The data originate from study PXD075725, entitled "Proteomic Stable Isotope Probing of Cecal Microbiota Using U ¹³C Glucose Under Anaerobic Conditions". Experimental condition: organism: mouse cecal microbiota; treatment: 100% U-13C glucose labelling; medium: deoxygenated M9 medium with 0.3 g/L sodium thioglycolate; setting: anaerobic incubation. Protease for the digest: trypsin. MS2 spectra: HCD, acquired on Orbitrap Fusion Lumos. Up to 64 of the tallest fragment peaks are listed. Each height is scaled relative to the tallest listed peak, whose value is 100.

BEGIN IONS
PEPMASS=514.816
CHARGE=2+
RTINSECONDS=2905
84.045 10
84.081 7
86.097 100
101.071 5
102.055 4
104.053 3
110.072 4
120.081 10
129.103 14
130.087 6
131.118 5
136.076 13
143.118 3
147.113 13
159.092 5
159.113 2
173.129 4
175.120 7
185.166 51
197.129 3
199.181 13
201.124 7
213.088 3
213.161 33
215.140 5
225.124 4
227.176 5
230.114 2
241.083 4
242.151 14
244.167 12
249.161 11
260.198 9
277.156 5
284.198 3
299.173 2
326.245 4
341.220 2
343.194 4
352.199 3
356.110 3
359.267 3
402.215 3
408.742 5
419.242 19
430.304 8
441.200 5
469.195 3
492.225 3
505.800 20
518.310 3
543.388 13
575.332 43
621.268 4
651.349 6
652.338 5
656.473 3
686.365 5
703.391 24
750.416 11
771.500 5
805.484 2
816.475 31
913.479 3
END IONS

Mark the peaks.
y1 175.120; y3 419.242; y4 518.310; y5 575.332; y6 703.391; y6^2 352.199; y7 816.475; y7^2 408.742; b2 213.161; b3 326.245; y3-17 402.215; y6-17 686.365; a2 185.166; internal-VP 197.129; internal-LQ 242.151; internal-LQG 299.173; internal-VLQ 341.220; immonium Q-17 84.045; immonium L/I 86.097; immonium Q 101.071; immonium F 120.081

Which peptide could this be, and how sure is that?
LVLQGVPFR
Certainty: confident
Lower-ranked matches: nothing close

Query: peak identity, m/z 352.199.
Ion: y6^2. m/z: 352.199. Corresponds to the last 6 residues (QGVPFR), charge 2+.